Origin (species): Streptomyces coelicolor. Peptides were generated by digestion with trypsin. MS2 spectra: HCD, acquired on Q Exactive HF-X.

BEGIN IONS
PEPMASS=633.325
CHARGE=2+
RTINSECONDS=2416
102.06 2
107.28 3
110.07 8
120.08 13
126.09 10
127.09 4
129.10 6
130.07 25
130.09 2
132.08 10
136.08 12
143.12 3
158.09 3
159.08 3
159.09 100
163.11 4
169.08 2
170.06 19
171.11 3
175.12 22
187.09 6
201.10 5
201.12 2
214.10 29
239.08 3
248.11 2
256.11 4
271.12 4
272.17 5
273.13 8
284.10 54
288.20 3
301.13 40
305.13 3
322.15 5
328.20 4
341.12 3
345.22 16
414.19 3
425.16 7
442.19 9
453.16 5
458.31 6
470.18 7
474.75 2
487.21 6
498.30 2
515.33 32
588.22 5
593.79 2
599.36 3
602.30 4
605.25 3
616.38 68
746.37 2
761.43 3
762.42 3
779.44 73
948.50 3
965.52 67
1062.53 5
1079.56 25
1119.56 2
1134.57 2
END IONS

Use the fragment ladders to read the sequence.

In neutral form, the 2+ precursor at m/z 633.325 has a mass of 1264.635 Da.

We read the y series from the C-terminus, starting from water plus a proton (19.018):
y1 175.12: +156.10 = R
y2 288.20: +113.08 = L/I
y3 345.22: +57.02 = G
y4 458.31: +113.09 = L/I
y5 515.33: +57.02 = G
y6 616.38: +101.05 = T
y7 779.44: +163.06 = Y
y8 965.52: +186.08 = W
y9 1079.56: +114.04 = N
From the last y ion up to MH+: 186.08 = W

From the N-terminus, the b series, with one proton (1.007) as its origin:
b2 301.13: +300.12 = a gap that fits H + Y, or N + W (order open)
b3 487.21: +186.08 = W

So the match is WNWYTGLGLR, and its mass works out to 1264.635 Da. These steps cannot tell L from I.

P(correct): 0.99
Ions assigned: 136.08 [imm Y], 143.12 [GL-CO internal], 158.09 [y1-NH3], 159.09 [imm W], 171.11 [GL internal], 175.12 [y1], 273.13 [a2], 284.10 [b2-NH3], 288.20 [y2], 301.13 [b2], 328.20 [y3-NH3], 345.22 [y3], 458.31 [y4], 470.18 [b3-NH3], 474.75 [y8-NH3^2], 487.21 [b3], 498.30 [y5-NH3], 515.33 [y5], 599.36 [y6-NH3], 616.38 [y6], 761.43 [y7-H2O], 762.42 [y7-NH3], 779.44 [y7], 948.50 [y8-NH3], 965.52 [y8], 1062.53 [y9-NH3], 1079.56 [y9]